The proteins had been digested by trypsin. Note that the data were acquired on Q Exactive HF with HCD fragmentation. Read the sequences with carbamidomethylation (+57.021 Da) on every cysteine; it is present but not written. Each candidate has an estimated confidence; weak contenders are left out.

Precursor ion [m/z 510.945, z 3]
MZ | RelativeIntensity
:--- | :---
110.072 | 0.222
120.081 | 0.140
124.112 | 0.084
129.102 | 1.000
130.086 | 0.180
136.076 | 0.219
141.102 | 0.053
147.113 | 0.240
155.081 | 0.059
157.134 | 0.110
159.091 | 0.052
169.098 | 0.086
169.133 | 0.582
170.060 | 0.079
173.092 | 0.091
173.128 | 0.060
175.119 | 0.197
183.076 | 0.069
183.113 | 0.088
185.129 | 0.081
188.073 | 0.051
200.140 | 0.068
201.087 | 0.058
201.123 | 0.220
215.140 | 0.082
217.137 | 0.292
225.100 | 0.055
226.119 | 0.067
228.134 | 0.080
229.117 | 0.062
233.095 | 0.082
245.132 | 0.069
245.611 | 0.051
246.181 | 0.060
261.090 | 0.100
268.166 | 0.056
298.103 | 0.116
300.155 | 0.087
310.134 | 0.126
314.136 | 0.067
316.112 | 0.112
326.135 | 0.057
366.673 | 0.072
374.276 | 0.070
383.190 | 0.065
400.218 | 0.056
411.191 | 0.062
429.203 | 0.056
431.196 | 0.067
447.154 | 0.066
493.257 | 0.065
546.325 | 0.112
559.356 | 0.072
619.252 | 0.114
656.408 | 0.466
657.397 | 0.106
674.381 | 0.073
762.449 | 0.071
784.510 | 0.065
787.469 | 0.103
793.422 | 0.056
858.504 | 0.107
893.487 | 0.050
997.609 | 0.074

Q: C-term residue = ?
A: Residue: lysine (K).

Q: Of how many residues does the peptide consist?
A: 14 residues in total.

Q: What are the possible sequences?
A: LMEADIAIQGDKVK (prob. 0.99)

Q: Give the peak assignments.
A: 147.113: y1 +K, 246.181: y2 +V, 374.276: y3 +K, 546.325: y5 +GD, 674.381: y6 +Q, 787.469: y7 +I, 858.504: y8 +A, 245.132: b2 +LM, 129.102: y1-H2O, 130.086: y1-NH3, 217.137: a2

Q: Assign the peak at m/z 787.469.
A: The peak at m/z 787.469 is y7: the last 7 residues (IQGDKVK), charge 1+.

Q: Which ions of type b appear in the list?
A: b2.

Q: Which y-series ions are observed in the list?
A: y1, y2, y3, y5, y6, y7 and y8.

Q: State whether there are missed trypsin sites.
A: Count: 1. Location: after K12.